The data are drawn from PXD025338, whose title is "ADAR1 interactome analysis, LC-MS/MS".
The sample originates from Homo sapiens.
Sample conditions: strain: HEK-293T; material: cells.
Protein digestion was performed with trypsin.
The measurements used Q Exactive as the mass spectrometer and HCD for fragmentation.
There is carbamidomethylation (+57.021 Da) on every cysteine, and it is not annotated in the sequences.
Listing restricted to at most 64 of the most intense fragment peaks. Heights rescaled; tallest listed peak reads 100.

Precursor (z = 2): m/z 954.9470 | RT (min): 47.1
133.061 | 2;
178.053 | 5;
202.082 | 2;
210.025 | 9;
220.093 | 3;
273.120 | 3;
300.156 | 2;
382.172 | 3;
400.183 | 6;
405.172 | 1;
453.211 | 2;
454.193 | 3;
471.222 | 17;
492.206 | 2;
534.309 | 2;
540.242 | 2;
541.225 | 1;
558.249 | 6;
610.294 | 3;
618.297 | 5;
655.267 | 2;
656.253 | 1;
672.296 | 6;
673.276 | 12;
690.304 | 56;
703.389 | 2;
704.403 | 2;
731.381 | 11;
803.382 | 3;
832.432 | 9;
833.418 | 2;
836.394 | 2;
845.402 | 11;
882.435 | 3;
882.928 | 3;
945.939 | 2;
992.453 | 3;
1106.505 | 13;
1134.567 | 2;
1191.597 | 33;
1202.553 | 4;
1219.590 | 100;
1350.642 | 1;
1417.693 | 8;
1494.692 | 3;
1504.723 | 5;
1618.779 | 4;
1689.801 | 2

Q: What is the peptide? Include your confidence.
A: RNAEFLTCNIPTSNASN (99%)

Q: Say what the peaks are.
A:
133.06 y1
220.09 y2
405.17 y4
492.21 y5
690.30 y7
803.38 y8
618.30 b5
731.38 b6
832.43 b7
992.45 b8
1106.51 b9
1219.59 b10
610.29 b10²⁺
1417.69 b12
1504.72 b13
1618.78 b14
1689.80 b15
845.40 b15²⁺
202.08 y2-H2O
273.12 y3-H2O
672.30 y7-H2O
673.28 y7-NH3
1202.55 b10-NH3
836.39 b15-H2O²⁺
703.39 a6
1191.60 a10
945.94 parent-H2O²⁺
400.18 internal PTSN
471.22 internal PTSNA
558.25 internal PTSNAS

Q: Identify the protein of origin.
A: Double-stranded RNA-specific adenosine deaminase (ADAR, P55265), residues 385 to 401.